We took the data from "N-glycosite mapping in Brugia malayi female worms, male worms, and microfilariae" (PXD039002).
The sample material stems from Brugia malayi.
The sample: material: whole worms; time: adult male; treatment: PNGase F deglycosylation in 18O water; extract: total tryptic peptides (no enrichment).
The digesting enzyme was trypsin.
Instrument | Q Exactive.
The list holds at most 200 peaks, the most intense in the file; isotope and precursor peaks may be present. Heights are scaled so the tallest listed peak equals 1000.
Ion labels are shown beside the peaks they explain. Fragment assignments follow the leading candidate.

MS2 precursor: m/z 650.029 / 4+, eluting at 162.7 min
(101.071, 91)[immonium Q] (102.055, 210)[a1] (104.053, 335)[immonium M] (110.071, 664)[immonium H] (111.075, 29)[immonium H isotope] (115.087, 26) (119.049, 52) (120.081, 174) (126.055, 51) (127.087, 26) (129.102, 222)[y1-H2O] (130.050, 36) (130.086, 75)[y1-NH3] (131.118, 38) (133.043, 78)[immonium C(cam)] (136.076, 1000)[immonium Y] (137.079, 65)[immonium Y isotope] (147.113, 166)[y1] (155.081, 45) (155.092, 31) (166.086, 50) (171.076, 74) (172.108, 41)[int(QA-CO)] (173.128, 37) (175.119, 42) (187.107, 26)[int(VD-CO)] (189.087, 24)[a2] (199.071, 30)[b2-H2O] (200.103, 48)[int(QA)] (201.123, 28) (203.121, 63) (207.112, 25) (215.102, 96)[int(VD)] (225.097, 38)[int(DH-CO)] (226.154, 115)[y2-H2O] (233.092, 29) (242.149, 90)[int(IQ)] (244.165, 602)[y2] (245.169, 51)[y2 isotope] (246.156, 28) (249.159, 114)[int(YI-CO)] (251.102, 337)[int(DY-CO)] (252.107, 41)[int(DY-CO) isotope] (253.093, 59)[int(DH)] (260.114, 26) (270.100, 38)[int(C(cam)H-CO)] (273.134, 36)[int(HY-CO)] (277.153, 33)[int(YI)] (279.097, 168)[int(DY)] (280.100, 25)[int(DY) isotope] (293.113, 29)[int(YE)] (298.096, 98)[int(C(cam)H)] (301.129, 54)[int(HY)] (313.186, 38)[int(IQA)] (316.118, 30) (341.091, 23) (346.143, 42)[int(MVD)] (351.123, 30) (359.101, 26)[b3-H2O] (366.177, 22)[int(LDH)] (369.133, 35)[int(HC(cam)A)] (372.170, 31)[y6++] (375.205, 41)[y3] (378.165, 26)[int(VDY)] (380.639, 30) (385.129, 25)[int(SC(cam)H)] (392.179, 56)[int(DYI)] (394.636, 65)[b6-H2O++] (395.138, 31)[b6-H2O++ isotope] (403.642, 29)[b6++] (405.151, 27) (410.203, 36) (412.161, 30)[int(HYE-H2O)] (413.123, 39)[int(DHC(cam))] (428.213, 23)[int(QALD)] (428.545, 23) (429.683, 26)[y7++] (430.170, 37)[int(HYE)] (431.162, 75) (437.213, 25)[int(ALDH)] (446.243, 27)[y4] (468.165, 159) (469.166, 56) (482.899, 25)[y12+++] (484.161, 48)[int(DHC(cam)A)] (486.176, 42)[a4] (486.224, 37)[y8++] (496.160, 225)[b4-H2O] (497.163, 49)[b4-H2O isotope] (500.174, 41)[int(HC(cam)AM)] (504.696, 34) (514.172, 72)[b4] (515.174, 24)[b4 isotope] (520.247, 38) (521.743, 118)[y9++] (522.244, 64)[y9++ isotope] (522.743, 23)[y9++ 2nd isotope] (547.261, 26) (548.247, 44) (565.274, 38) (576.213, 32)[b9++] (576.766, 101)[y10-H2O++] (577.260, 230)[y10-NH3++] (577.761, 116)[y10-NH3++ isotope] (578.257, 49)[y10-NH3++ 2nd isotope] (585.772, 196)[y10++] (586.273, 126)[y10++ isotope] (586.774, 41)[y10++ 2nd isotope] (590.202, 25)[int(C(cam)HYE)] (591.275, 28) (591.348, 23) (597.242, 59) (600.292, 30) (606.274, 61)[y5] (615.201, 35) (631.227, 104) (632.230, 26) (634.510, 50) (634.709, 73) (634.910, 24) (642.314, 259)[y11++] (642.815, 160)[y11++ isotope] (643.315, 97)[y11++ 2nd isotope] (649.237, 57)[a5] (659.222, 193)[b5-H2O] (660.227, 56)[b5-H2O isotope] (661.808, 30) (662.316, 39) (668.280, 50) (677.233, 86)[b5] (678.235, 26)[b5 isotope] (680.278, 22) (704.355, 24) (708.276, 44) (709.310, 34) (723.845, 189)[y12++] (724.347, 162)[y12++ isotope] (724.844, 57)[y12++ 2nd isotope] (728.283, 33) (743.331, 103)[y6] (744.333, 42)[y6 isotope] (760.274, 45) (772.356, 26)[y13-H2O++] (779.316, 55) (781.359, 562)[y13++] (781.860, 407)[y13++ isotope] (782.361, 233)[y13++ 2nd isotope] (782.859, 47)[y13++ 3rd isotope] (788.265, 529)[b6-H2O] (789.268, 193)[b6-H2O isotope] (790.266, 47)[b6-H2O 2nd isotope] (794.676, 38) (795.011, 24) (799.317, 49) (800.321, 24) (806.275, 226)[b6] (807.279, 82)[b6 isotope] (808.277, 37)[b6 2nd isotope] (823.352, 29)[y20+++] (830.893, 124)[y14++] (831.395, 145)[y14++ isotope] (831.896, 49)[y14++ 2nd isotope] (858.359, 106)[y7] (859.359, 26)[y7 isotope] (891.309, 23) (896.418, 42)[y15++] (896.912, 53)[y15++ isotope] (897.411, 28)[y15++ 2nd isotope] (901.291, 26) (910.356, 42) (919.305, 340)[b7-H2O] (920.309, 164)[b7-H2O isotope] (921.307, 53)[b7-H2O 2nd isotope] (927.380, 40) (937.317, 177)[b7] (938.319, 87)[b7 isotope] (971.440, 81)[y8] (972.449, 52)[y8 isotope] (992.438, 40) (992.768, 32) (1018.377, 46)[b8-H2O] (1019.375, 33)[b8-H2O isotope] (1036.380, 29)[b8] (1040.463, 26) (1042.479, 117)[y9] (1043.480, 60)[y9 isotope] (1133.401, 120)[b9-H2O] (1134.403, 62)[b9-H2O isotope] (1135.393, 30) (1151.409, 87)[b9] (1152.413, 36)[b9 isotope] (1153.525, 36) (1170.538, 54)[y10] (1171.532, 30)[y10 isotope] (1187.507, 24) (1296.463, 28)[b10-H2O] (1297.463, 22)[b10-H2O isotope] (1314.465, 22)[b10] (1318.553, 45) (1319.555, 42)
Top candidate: ESC(cam)HYEMVDYIQALDHC(cam)AMPK
ID confidence: almost certain, 99%
Lower-ranked matches: none close
Intensity explained: 82%
From protein: Cytochrome b-c1 complex subunit 6 (Bm6047, A0A0H5SHJ5)
Species: Brugia malayi
Measured neutral mass: 2596.087 Da
Residues whose order the peaks leave open: S2-H4